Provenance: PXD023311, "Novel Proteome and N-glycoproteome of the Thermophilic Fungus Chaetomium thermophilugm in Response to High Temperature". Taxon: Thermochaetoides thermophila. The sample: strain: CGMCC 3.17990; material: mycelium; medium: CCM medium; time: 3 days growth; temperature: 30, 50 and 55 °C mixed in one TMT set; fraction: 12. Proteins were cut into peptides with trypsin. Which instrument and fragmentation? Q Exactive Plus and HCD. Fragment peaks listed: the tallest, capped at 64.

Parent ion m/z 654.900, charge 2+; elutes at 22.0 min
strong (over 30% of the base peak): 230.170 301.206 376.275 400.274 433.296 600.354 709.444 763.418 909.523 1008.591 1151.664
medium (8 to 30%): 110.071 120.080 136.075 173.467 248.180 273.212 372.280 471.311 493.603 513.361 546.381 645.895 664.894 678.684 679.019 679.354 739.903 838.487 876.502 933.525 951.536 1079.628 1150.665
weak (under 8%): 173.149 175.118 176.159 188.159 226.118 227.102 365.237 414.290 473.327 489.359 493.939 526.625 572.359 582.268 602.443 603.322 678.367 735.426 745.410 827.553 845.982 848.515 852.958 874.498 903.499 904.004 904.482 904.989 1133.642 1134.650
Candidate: (tmt)-AVAEYLGK(tmt) (0.99)
Modified residues: a TMT 6/10/11-plex tag on the N-terminus and a TMT 6/10/11-plex tag on K8; Elemental formula: C55[13C]8H103N11[15N]2O16; Calculated monoisotopic mass: 1307.7855 Da; Protein match: Probable acetate kinase (CTHT_0010030, G0S0H4); Residues: 207-214; Observed mass: 1307.785 Da; Order not fixed by the main ion series: none
Assignments:
136.075 Y immonium
230.170 intact tag
273.212 a1
301.206 b1
372.280 a2
376.275 y1
400.274 b2
433.296 y2
471.311 b3
546.381 y3
572.359 a4
600.354 b4
645.895 p-H2O²⁺
709.444 y4
735.426 a5
745.410 b5-H2O
763.418 b5
838.487 y5
876.502 b6
909.523 y6
933.525 b7
1008.591 y7